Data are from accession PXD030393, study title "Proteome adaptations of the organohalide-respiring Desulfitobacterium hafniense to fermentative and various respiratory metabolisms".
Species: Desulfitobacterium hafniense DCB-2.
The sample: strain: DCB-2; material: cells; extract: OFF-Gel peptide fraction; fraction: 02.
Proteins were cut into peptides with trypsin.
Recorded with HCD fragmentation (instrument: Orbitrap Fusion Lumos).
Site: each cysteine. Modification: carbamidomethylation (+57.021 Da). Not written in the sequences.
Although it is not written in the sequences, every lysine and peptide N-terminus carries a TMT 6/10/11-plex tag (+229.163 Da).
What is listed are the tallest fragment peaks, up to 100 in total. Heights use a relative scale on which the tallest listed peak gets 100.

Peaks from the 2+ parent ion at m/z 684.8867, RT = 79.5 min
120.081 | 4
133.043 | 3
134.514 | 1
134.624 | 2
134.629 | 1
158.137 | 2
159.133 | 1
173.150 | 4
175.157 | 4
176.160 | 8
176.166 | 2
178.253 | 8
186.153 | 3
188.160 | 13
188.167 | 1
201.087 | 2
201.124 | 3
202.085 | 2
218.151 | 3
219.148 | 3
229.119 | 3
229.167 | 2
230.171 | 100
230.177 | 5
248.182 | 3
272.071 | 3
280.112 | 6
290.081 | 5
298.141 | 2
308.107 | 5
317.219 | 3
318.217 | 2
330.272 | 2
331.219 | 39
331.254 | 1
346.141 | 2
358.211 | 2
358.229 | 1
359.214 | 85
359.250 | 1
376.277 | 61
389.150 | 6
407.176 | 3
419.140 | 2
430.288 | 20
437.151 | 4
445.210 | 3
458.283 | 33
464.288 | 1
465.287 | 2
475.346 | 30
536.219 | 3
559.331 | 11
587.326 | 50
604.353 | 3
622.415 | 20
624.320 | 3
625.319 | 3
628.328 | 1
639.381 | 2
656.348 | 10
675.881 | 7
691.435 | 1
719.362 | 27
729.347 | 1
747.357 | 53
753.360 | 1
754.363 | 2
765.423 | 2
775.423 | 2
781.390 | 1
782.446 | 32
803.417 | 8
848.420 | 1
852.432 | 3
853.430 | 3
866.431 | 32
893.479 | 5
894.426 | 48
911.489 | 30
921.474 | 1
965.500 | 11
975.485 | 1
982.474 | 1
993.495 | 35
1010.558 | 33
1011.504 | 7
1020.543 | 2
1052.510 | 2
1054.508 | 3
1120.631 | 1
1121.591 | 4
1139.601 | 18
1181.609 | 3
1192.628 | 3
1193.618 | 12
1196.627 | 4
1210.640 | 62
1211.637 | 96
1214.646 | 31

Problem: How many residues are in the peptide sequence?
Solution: Its length is 7 residues.

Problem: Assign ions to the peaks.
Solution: {"230.17": "cleaved tag", "359.21": "b(1)", "376.28": "y(1)", "747.36": "b(4)", "587.33": "b(3)", "894.43": "b(5)", "331.22": "a(1)", "993.50": "b(6)", "1010.56": "y(6)", "458.28": "b(2)", "782.45": "y(4)", "866.43": "a(5)", "911.49": "y(5)", "475.35": "y(2)", "719.36": "a(4)", "622.42": "y(3)", "430.29": "a(2)", "559.33": "a(3)", "965.50": "a(6)", "675.88": "precursor-H2O(2+)", "389.15": "int(VEC)", "280.11": "int(CF-CO)", "893.48": "y(5)-H2O", "290.08": "int(EC)", "308.11": "int(CF)", "437.15": "int(ECF)", "120.08": "imm(F)", "407.18": "int(CFV)", "201.12": "int(VE-CO)", "536.22": "int(VECF)", "272.07": "int(EC-H2O)", "229.12": "int(VE)", "133.04": "imm(C(cam))", "419.14": "int(ECF-H2O)", "765.42": "y(4)-NH3", "359.25": "y(1)-NH3", "729.35": "b(4)-H2O", "975.49": "b(6)-H2O"}

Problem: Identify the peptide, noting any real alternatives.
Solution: EVECFVK
Estimated confidence: 0.99

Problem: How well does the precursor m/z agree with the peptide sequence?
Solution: The theoretical m/z is 684.8835, which gives an error of +4.7 ppm.

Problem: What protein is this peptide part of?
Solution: Small ribosomal subunit protein uS11 (rpsK, B8G1Z2), residues 81 to 87.

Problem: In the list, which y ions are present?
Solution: y1, y2, y3, y4, y5 and y6.